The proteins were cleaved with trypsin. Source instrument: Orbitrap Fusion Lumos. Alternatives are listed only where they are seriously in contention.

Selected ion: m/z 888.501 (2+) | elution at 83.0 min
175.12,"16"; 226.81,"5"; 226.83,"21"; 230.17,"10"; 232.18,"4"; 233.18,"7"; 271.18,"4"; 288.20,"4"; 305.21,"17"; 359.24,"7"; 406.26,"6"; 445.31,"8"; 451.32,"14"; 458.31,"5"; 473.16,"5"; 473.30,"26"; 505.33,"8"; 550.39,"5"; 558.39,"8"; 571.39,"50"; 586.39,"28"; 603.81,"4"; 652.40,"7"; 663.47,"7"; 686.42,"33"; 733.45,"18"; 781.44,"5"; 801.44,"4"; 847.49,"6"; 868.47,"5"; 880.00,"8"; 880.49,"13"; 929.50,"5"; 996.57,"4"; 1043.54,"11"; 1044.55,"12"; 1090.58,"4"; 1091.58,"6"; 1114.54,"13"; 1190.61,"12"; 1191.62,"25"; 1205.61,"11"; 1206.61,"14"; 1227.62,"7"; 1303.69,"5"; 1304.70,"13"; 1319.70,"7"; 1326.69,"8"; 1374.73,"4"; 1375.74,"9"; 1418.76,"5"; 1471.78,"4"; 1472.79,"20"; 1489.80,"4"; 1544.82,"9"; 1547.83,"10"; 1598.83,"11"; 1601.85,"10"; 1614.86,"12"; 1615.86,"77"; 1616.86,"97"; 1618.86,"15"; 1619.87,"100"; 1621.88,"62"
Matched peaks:
- 175.12: y1+ +R
- 288.20: y2+ +L
- 359.24: y3+ +A
- 458.31: y4+ +V
- 571.39: y5+ +L
- 686.42: y6+ +D
- 801.44: y7+ +D
- 929.50: y8+ +Q
- 1043.54: y9+ +N
- 1190.61: y10+ +F
- 1303.69: y11+ +L
- 1374.73: y12+ +A
- 473.30: b2+ +[TMTpro]-PA
- 586.39: b3+ +L
- 733.45: b4+ +F
- 847.49: b5+ +N
- 1090.58: b7+ +QD
- 1205.61: b8+ +D
- 271.18: y2-NH3+
- 445.31: a2+
- 558.39: a3+
- 473.16: int NQDD
- 305.21: whole tag
- 1044.55: y9+ iso1
- 1206.61: b8+ iso1
Peptide: [TMTpro]-PALFNQDDLVALR (99%)
Mods: a TMTpro tag on the N-terminus; Chemical formula: C74[13C]7H131N19[15N]2O23; Calculated monoisotopic mass: 1774.9902 Da; Matched intensity: 32%; Bonds covered: 12 of 12; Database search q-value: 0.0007; From protein: Capsular polysaccharide synthesis enzyme Cap8M (capM, Q6MMD7); Protein positions: 111-123; Protein's organism: Bdellovibrio bacteriovorus; Measured neutral mass: 1774.987 Da; Order not shown by the fragments: none